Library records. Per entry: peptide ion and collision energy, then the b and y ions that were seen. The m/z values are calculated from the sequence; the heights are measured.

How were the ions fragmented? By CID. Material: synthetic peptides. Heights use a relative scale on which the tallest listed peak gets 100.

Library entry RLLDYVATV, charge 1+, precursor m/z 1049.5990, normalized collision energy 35
    383.28 ... 5 (b3)
    389.24 ... 1 (y4)
    498.30 ... 100 (b4)
    552.30 ... 1 (y5)
    661.37 ... 6 (b5)
    760.44 ... 5 (b6)
    780.41 ... 1 (y7)
    831.47 ... 7 (b7)
    893.50 ... 1 (y8)
    932.52 ... 13 (b8)

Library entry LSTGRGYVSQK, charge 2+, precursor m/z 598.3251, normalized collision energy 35
    201.12 ... 3 (b2)
    258.15 ... 12 (b5++)
    275.17 ... 5 (y2)
    302.17 ... 1 (b3)
    341.18 ... 1 (y6++)
    359.19 ... 1 (b4)
    362.20 ... 35 (y3)
    368.19 ... 1 (b7++)
    417.73 ... 2 (b8++)
    419.23 ... 1 (y7++)
    447.74 ... 6 (y8++)
    461.24 ... 16 (b9++)
    461.27 ... 16 (y4)
    498.27 ... 33 (y9++)
    515.29 ... 11 (b5)
    525.27 ... 5 (b10++)
    541.78 ... 37 (y10++)
    572.32 ... 9 (b6)
    624.34 ... 2 (y5)
    681.36 ... 11 (y6)
    735.38 ... 26 (b7)
    834.45 ... 100 (b8)
    837.46 ... 3 (y7)
    894.48 ... 8 (y8)
    921.48 ... 44 (b9)
    995.53 ... 11 (y9)
    1049.54 ... 78 (b10)
    1082.56 ... 3 (y10)

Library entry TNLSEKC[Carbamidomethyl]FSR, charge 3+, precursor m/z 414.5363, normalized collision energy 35
    175.12 ... 2 (y1)
    205.11 ... 1 (y3++)
    216.10 ... 41 (b2)
    262.15 ... 9 (y2)
    285.13 ... 6 (y4++)
    329.18 ... 12 (b3)
    337.18 ... 3 (b6++)
    349.18 ... 4 (y5++)
    409.22 ... 26 (y3)
    413.70 ... 2 (y6++)
    457.21 ... 74 (y7++)
    490.73 ... 4 (b8++)
    513.76 ... 100 (y8++)
    534.24 ... 1 (b9++)
    545.26 ... 1 (b5)
    569.25 ... 9 (y4)
    570.78 ... 15 (y9++)
    673.35 ... 2 (b6)
    697.35 ... 1 (y5)
    833.38 ... 1 (b7)

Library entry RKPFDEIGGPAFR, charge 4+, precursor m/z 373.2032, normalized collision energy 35
    128.09 ... 1 (b3+++)
    143.11 ... 1 (b2++)
    161.60 ... 1 (y2++)
    175.12 ... 7 (y1)
    177.11 ... 1 (b4+++)
    197.12 ... 1 (y3++)
    215.46 ... 1 (b5+++)
    245.64 ... 89 (y4++)
    265.17 ... 1 (b4++)
    274.15 ... 22 (y5++)
    285.20 ... 1 (b2)
    296.16 ... 1 (b7+++)
    302.66 ... 8 (y6++)
    315.17 ... 17 (b8+++)
    322.19 ... 30 (y2)
    334.18 ... 14 (b9+++)
    359.21 ... 5 (y7++)
    366.53 ... 4 (b10+++)
    382.26 ... 1 (b3)
    387.20 ... 8 (b6++)
    390.21 ... 8 (b11+++)
    393.22 ... 33 (y3)
    423.73 ... 1 (y8++)
    439.23 ... 1 (b12+++)
    443.74 ... 16 (b7++)
    445.23 ... 4 (y12+++)
    472.25 ... 21 (b8++)
    481.24 ... 1 (y9++)
    490.28 ... 24 (y4)
    500.76 ... 100 (b9++)
    529.32 ... 1 (b4)
    547.30 ... 4 (y5)
    549.29 ... 1 (b10++)
    584.81 ... 3 (b11++)
    603.30 ... 1 (y11++)
    604.32 ... 2 (y6)
    644.35 ... 1 (b5)
    658.34 ... 1 (b12++)
    773.39 ... 1 (b6)
    886.48 ... 1 (b7)

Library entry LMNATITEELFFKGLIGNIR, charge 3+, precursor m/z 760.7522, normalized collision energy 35
    230.14 ... 1 (y4++)
    245.13 ... 4 (b2)
    288.20 ... 2 (y2)
    343.22 ... 1 (y6++)
    359.17 ... 2 (b3)
    402.25 ... 3 (y3)
    430.21 ... 4 (b4)
    459.27 ... 6 (y4)
    509.31 ... 2 (y9++)
    531.26 ... 3 (b5)
    572.35 ... 7 (y5)
    639.39 ... 4 (y11++)
    644.34 ... 4 (b6)
    685.44 ... 7 (y6)
    703.91 ... 7 (y12++)
    742.46 ... 70 (y7)
    745.39 ... 13 (b7)
    768.43 ... 1 (y13++)
    798.41 ... 4 (b14++)
    818.96 ... 25 (y14++)
    854.95 ... 7 (b15++)
    870.55 ... 6 (y8)
    874.43 ... 3 (b8)
    926.02 ... 37 (y16++)
    940.01 ... 2 (b17++)
    961.54 ... 20 (y17++)
    997.03 ... 9 (b18++)
    1003.48 ... 3 (b9)
    1017.62 ... 5 (y9)
    1018.56 ... 100 (y18++)
    1053.57 ... 4 (b19++)
    1116.56 ... 1 (b10)
    1164.69 ... 1 (y10)
    1263.63 ... 1 (b11)
    1277.77 ... 3 (y11)
    1406.82 ... 1 (y12)
    1410.70 ... 1 (b12)
    1538.79 ... 1 (b13)
    1595.81 ... 1 (b14)
    1636.91 ... 1 (y14)

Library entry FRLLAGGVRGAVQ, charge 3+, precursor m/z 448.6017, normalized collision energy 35
    147.08 ... 10 (y1)
    246.14 ... 5 (y2)
    265.66 ... 1 (y5++)
    265.68 ... 1 (b4++)
    301.19 ... 1 (b5++)
    304.18 ... 1 (b2)
    315.19 ... 1 (y6++)
    317.18 ... 1 (y3)
    329.71 ... 1 (b6++)
    343.70 ... 2 (y7++)
    358.22 ... 1 (b7++)
    372.21 ... 2 (y8++)
    374.20 ... 3 (y4)
    407.73 ... 4 (y9++)
    407.75 ... 4 (b8++)
    417.26 ... 1 (b3)
    485.80 ... 6 (b9++)
    514.31 ... 1 (b10++)
    530.30 ... 3 (y5)
    530.34 ... 3 (b4)
    549.83 ... 18 (b11++)
    599.36 ... 100 (b12++)
    601.38 ... 3 (b5)
    629.37 ... 1 (y6)
    658.40 ... 1 (b6)
    686.39 ... 1 (y7)
    715.42 ... 1 (b7)
    743.42 ... 1 (y8)
    814.45 ... 1 (y9)
    814.49 ... 1 (b8)

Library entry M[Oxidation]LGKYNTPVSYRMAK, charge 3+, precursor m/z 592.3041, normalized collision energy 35
    175.10 ... 2 (y3++)
    218.15 ... 1 (y2)
    253.15 ... 1 (y4++)
    261.13 ... 15 (b2)
    305.16 ... 1 (b5++)
    318.15 ... 3 (b3)
    349.19 ... 4 (y3)
    362.18 ... 3 (b6++)
    378.20 ... 7 (y6++)
    412.70 ... 7 (b7++)
    446.24 ... 5 (b4)
    461.23 ... 17 (b8++)
    476.26 ... 52 (y8++)
    505.29 ... 31 (y4)
    510.76 ... 7 (b9++)
    526.78 ... 15 (y9++)
    554.28 ... 8 (b10++)
    583.80 ... 46 (y10++)
    609.31 ... 7 (b5)
    635.81 ... 4 (b11++)
    665.33 ... 27 (y11++)
    668.35 ... 12 (y5)
    713.86 ... 8 (b12++)
    723.35 ... 25 (b6)
    729.38 ... 19 (y12++)
    755.39 ... 64 (y6)
    757.89 ... 100 (y13++)
    779.38 ... 7 (b13++)
    814.90 ... 30 (b14++)
    824.40 ... 77 (b7)
    854.46 ... 16 (y7)
    921.45 ... 1 (b8)
    951.51 ... 33 (y8)
    1020.52 ... 3 (b9)
    1052.56 ... 1 (y9)
    1166.60 ... 1 (y10)

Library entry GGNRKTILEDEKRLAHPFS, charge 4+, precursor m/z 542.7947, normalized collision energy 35
    193.10 ... 1 (b4++)
    205.45 ... 1 (b6+++)
    229.09 ... 1 (b3)
    243.15 ... 1 (b7+++)
    244.12 ... 1 (y4++)
    253.12 ... 1 (y2)
    257.15 ... 1 (b5++)
    279.64 ... 1 (y5++)
    307.67 ... 1 (b6++)
    319.19 ... 1 (y8+++)
    323.85 ... 1 (b9+++)
    336.18 ... 1 (y6++)
    350.17 ... 10 (y3)
    362.20 ... 1 (b10+++)
    362.20 ... 1 (y9+++)
    364.21 ... 2 (b7++)
    385.19 ... 1 (b4)
    400.54 ... 1 (y10+++)
    405.21 ... 1 (b11+++)
    414.23 ... 1 (y7++)
    420.76 ... 2 (b8++)
    443.56 ... 1 (y11+++)
    478.28 ... 11 (y8++)
    481.25 ... 1 (y12+++)
    485.28 ... 2 (b9++)
    487.23 ... 1 (y4)
    513.29 ... 8 (b5)
    518.95 ... 2 (y13+++)
    537.64 ... 1 (b14+++)
    542.79 ... 1 (b10++)
    542.80 ... 1 (y9++)
    558.27 ... 1 (y5)
    561.32 ... 1 (b15+++)
    595.33 ... 1 (y15+++)
    600.31 ... 1 (y10++)
    607.31 ... 100 (b11++)
    614.34 ... 1 (b6)
    639.35 ... 3 (b17+++)
    647.36 ... 1 (y16+++)
    664.83 ... 2 (y11++)
    671.35 ... 2 (y6)
    671.36 ... 2 (b12++)
    685.38 ... 1 (y17+++)
    688.38 ... 1 (b18+++)
    704.38 ... 2 (y18+++)
    721.38 ... 8 (y12++)
    727.42 ... 1 (b7)
    749.41 ... 1 (b13++)
    777.92 ... 2 (y13++)
    827.45 ... 1 (y7)
    828.44 ... 1 (y14++)
    840.51 ... 1 (b8)
    841.47 ... 1 (b15++)
    892.49 ... 1 (y15++)
    910.00 ... 1 (b16++)
    955.55 ... 1 (y8)
    958.53 ... 1 (b17++)
    969.55 ... 1 (b9)
    970.54 ... 1 (y16++)
    1032.06 ... 1 (b18++)
    1084.57 ... 1 (b10)
    1084.59 ... 1 (y9)
    1199.62 ... 1 (y10)
    1213.62 ... 1 (b11)
    1328.66 ... 1 (y11)

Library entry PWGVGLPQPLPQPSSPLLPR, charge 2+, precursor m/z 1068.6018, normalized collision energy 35
    341.16 ... 3 (b3)
    385.26 ... 1 (y3)
    440.23 ... 7 (b4)
    497.25 ... 5 (b5)
    498.34 ... 1 (y4)
    546.31 ... 1 (y10++)
    595.39 ... 8 (y5)
    602.86 ... 1 (y11++)
    610.33 ... 32 (b6)
    651.38 ... 2 (y12++)
    682.42 ... 3 (y6)
    707.39 ... 2 (b7)
    715.41 ... 1 (y13++)
    763.94 ... 14 (y14++)
    769.46 ... 1 (y7)
    820.48 ... 6 (y15++)
    835.45 ... 13 (b8)
    848.99 ... 2 (y16++)
    866.51 ... 27 (y8)
    927.04 ... 10 (y18++)
    932.50 ... 2 (b9)
    994.57 ... 2 (y9)
    1020.08 ... 2 (y19++)
    1045.58 ... 24 (b10)
    1091.62 ... 52 (y10)
    1142.64 ... 1 (b11)
    1204.70 ... 2 (y11)
    1270.69 ... 12 (b12)
    1301.76 ... 44 (y12)
    1367.75 ... 1 (b13)
    1429.82 ... 2 (y13)
    1454.78 ... 1 (b14)
    1526.87 ... 100 (y14)
    1541.81 ... 3 (b15)
    1638.86 ... 1 (b16)
    1639.95 ... 3 (y15)
    1696.97 ... 8 (y16)
    1751.95 ... 1 (b17)
    1796.04 ... 1 (y17)
    1853.06 ... 1 (y18)
    1865.03 ... 8 (b18)
    1962.08 ... 1 (b19)

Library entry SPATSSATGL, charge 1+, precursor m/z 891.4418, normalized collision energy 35
    256.13 ... 2 (b3)
    290.17 ... 3 (y3)
    357.18 ... 22 (b4)
    361.21 ... 3 (y4)
    444.21 ... 24 (b5)
    448.24 ... 11 (y5)
    531.24 ... 25 (b6)
    535.27 ... 20 (y6)
    602.28 ... 80 (b7)
    636.32 ... 35 (y7)
    703.33 ... 100 (b8)
    707.36 ... 20 (y8)
    760.35 ... 63 (b9)
    804.41 ... 8 (y9)

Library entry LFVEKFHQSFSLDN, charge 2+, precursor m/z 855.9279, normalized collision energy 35
    248.09 ... 1 (y2)
    261.16 ... 3 (b2)
    360.23 ... 2 (b3)
    361.17 ... 1 (y3)
    448.20 ... 3 (y4)
    451.25 ... 1 (b7++)
    474.21 ... 1 (y8++)
    489.27 ... 5 (b4)
    515.28 ... 2 (b8++)
    558.80 ... 1 (b9++)
    595.27 ... 5 (y5)
    611.80 ... 1 (y10++)
    617.37 ... 3 (b5)
    632.33 ... 5 (b10++)
    675.85 ... 4 (b11++)
    676.32 ... 6 (y11++)
    682.30 ... 6 (y6)
    725.85 ... 10 (y12++)
    732.39 ... 19 (b12++)
    764.43 ... 15 (b6)
    789.90 ... 100 (b13++)
    799.39 ... 11 (y13++)
    810.36 ... 12 (y7)
    901.49 ... 18 (b7)
    947.42 ... 9 (y8)
    1029.55 ... 21 (b8)
    1094.49 ... 9 (y9)
    1116.58 ... 7 (b9)
    1222.59 ... 5 (y10)
    1263.65 ... 14 (b10)
    1350.68 ... 4 (b11)
    1351.63 ... 6 (y11)
    1450.70 ... 2 (y12)
    1463.77 ... 2 (b12)
    1578.80 ... 1 (b13)

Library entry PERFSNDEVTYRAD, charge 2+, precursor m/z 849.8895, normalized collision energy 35
    361.18 ... 3 (y3)
    383.20 ... 9 (b3)
    488.21 ... 4 (b8++)
    524.25 ... 8 (y4)
    530.27 ... 6 (b4)
    585.26 ... 5 (y10++)
    588.27 ... 5 (b10++)
    617.30 ... 4 (b5)
    625.29 ... 11 (y5)
    724.36 ... 36 (y6)
    731.35 ... 20 (b6)
    736.84 ... 100 (y12++)
    747.85 ... 97 (b12++)
    783.37 ... 75 (b13++)
    801.36 ... 18 (y13++)
    846.37 ... 1 (b7)
    853.41 ... 4 (y7)
    968.43 ... 10 (y8)
    975.42 ... 26 (b8)
    1074.49 ... 16 (b9)
    1082.47 ... 8 (y9)
    1169.51 ... 9 (y10)
    1175.53 ... 6 (b10)
    1316.58 ... 13 (y11)
    1338.60 ... 5 (b11)